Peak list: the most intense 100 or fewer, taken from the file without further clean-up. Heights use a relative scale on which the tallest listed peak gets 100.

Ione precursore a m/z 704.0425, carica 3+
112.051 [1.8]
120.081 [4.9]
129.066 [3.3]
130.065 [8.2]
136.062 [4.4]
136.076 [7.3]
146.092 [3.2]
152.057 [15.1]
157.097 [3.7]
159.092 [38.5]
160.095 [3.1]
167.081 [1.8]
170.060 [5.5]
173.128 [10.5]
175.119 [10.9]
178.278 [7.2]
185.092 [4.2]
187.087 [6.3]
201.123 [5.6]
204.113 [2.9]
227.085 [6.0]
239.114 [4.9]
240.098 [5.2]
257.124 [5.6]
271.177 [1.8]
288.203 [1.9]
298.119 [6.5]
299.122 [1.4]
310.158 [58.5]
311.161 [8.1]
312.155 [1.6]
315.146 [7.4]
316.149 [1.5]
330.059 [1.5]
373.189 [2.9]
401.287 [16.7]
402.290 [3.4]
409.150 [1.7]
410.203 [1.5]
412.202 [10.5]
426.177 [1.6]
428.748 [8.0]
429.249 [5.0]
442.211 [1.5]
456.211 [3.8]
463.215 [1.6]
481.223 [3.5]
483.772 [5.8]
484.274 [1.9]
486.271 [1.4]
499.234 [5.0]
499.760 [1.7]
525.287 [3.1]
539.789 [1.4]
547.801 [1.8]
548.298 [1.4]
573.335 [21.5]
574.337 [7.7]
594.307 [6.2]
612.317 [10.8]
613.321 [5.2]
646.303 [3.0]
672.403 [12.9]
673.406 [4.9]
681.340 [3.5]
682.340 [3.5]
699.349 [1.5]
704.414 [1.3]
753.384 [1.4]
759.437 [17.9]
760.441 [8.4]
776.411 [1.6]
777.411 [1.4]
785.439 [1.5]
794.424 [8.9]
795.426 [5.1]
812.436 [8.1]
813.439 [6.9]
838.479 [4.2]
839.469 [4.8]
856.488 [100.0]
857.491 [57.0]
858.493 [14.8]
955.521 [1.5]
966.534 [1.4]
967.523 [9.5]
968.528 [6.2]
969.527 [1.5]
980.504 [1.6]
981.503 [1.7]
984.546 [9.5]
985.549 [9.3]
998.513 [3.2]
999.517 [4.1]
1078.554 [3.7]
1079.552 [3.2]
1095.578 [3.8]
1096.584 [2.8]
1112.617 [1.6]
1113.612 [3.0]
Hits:
1. SLGK[Biotin]SLWQQPSVGDILR | 0.90
Chemical formula: C94H152N26O27S | Calculated monoisotopic mass: 2109.1041 Da | Precursor error: +0.7 ppm | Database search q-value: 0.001 | From protein: Nucleolar pre-ribosomal-associated protein 1 (Urb1, Q571H0) | Protein positions: 1576-1592 | Observed mass: 2109.106 Da | Residues whose order the peaks leave open: S1-L2, G3-K4, G13-D14
Fragment matches:
- y1, 175.12
- y2, 288.20
- y3, 401.29
- y5, 573.34
- y6, 672.40
- y7, 759.44
- y8, 856.49
- y8 2+, 428.75
- y9, 984.55
- b2, 201.12
- b4, 612.32
- b5, 699.35
- b6, 812.44
- b7, 998.51
- b7 2+, 499.76
- y2-NH3, 271.18
- y8-H2O, 838.48
- y8-NH3, 839.47
- y9-H2O, 966.53
- y9-NH3, 967.52
- y9-H2O 2+, 483.77
- y10-NH3, 1095.58
- y10-H2O 2+, 547.80
- b4-H2O, 594.31
- b5-H2O, 681.34
- b6-H2O, 794.42
- b7-H2O, 980.50
- a2, 173.13
- int(VG), 157.10
- int(PS-H2O), 167.08
- int(PS), 185.09
- int(QQ), 257.12
- int(WQ), 315.15
- int(GK[Biotin]), 412.20
- int(K[Biotin]S), 442.21
- int(PSVGD), 456.21
- int(GK[Biotin]S-H2O), 481.22
- int(GK[Biotin]S), 499.23
- int(LGK[Biotin]), 525.29
- immonium W, 159.09
- immonium W iso1, 160.10
- int(WQ) iso1, 316.15
- y3 iso1, 402.29
- y8 2+ iso1, 429.25
- y9-H2O 2+ iso1, 484.27
- y10-H2O 2+ iso1, 548.30
- y5 iso1, 574.34
- b4 iso1, 613.32
- y6 iso1, 673.41
- y7 iso1, 760.44
- b6-H2O iso1, 795.43
- b6 iso1, 813.44
- y8 iso1, 857.49
- y8 iso2, 858.49
- y9-NH3 iso1, 968.53
- y9-NH3 iso2, 969.53
- b7-H2O iso1, 981.50
- y9 iso1, 985.55
- y10-NH3 iso1, 1096.58

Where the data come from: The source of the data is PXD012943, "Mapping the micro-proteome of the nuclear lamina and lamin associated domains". Sample: Mus musculus. The peptides result from digestion with trypsin. MS2 spectra: HCD, acquired on LTQ Orbitrap.